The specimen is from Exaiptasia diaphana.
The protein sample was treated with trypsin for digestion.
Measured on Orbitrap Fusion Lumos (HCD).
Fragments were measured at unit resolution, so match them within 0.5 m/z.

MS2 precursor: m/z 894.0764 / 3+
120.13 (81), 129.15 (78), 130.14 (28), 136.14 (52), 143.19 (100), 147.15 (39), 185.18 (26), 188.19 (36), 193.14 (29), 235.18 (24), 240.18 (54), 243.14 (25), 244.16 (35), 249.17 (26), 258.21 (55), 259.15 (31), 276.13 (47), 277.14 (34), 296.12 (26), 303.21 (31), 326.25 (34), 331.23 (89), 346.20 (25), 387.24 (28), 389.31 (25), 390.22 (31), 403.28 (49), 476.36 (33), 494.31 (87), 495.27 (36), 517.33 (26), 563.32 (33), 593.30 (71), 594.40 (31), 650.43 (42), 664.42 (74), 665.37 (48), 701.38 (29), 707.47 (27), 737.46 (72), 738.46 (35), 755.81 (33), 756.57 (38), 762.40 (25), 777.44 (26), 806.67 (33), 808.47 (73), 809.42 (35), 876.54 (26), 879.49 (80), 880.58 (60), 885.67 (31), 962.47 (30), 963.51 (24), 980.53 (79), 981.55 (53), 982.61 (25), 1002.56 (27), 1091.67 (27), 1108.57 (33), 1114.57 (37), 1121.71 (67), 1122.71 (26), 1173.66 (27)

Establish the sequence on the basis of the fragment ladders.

Neutral precursor mass: 2679.207 Da, from m/z 894.0764 at charge 3+.

y-ion ladder, read starting at the C-terminus, from H2O plus a proton (19.018):
y1 147.15: +128.13 = K/Q
y2 276.13: +128.98 = E
y3 389.31: +113.18 = L/I
y4 476.36: +87.05 = S
y5 563.32: +86.96 = S
y6 650.43: +87.11 = S
y7 737.46: +87.03 = S
y8 808.47: +71.01 = A
y9 879.49: +71.02 = A
y10 980.53: +101.04 = T
y11 1108.57: +128.04 = K/Q
Last y -> MH+ (whole peptide): 1571.64 = unidentified residues

b ladder, read from the N-terminal end, beginning with a proton (1.007):
b ion 331.23: +330.22 = unidentified residues
b ion 494.31: +163.08 = Y
b ion 593.30: +98.99 = V
b ion 664.42: +71.12 = A
b ion 777.44: +113.02 = L/I

Across the two ladders, b 777.44 to the complement of y 1108.57: 795.21 = unidentified residues

These steps get as far as [gap 330.22]YVAL[gap 795.21](K/Q)TAASSSSLE(K/Q), leaving the gaps open. L is written for L/I.

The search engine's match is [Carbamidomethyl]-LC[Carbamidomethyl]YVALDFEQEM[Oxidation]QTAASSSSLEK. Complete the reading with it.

330.22 = [Carbamidomethyl]-LC[Carbamidomethyl] (calculated 330.136)
795.21 = DFEQEM[Oxidation] (calculated 795.275)
The peptide's calculated mass is 2679.204 Da.

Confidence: 0.90
What each peak is: F immonium (120.13), y_1-H2O+ (129.15), Y immonium (136.14), a_1+ (143.19), y_1+ (147.15), y_2+ (276.13), a_2+ (303.21), b_2+ (331.23), y_3+ (389.31), y_4+ (476.36), b_3+ (494.31), b_3+ isotope (495.27), y_5+ (563.32), b_4+ (593.30), b_4+ isotope (594.40), y_6+ (650.43), b_5+ (664.42), y_7+ (737.46), y_7+ isotope (738.46), b_6+ (777.44), y_8+ (808.47), y_8+ isotope (809.42), y_9+ (879.49), y_10-H2O+ (962.47), y_10+ (980.53), y_10+ isotope (981.55), y_11+ (1108.57)